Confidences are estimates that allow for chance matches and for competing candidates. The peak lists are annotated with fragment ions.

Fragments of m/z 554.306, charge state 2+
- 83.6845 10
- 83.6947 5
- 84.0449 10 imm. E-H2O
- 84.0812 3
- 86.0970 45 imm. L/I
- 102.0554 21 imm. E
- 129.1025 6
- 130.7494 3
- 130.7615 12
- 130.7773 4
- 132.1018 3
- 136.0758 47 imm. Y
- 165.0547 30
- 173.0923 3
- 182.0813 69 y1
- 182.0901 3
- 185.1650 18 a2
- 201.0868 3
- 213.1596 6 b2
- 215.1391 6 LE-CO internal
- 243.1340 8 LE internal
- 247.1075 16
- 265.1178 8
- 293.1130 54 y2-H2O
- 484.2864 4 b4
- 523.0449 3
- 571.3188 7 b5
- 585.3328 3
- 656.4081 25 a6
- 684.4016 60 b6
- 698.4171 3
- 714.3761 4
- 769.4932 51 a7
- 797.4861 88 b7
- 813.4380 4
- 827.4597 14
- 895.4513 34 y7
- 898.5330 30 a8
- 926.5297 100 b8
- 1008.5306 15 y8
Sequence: VLDRSLLEY
Reliability: 99%
Modifications: none; Formula: C50H82N12O16; Theoretical neutral mass: 1106.5972 Da; Intensity explained: 83%; Bond coverage: 7 of 8; Organism: Homo sapiens; Precursor neutral mass: 1106.597 Da

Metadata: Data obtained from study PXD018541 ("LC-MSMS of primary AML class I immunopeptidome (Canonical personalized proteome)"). The sample material stems from Homo sapiens. Conditions of this sample: material: leukemic blasts; clinical group: acute myeloid leukemia; extract: MHC class I peptides. Which protease was used? None; the peptides were measured undigested. The mass spectrometer was Q Exactive HF.